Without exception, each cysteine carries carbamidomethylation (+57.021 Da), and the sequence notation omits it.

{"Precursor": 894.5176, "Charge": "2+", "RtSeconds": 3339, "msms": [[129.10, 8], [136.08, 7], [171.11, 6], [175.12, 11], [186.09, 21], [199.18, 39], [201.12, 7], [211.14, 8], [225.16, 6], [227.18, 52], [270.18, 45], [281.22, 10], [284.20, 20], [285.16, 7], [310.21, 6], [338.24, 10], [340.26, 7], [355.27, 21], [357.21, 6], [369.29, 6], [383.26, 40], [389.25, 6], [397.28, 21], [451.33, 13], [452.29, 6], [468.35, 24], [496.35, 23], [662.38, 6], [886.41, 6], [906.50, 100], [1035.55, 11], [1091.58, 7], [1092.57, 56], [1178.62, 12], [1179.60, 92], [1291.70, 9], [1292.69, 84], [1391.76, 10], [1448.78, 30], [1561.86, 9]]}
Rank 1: LLLGVLSGQ(+0.98)PFSSVLTR 0.99
Mods: deamidation on Q9
Molecular formula: C82H138N20O24
Theoretical neutral mass: 1787.0193 Da
Explained intensity: 82%
Bond coverage: 11 of 16
Taxon: Acetivibrio thermocellus
Neutral mass: 1787.021 Da
Annotation:
  171.11 internal LG
  175.12 y1
  199.18 a2
  201.12 internal LS
  227.18 b2
  270.18 internal LGV
  284.20 internal LLG
  340.26 b3
  357.21 internal GVLS
  369.29 a4
  383.26 internal LLGV
  389.25 y3
  397.28 b4
  468.35 a5
  496.35 b5
  662.38 y6
  906.50 y8
  1035.55 y9
  1092.57 y10
  1179.60 y11
  1292.69 y12
  1391.76 y13
  1448.78 y14
  1561.86 y15

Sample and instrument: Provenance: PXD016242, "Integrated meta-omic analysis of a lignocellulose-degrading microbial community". The protease used was trypsin. Mass spectrometer Q Exactive, fragmentation HCD.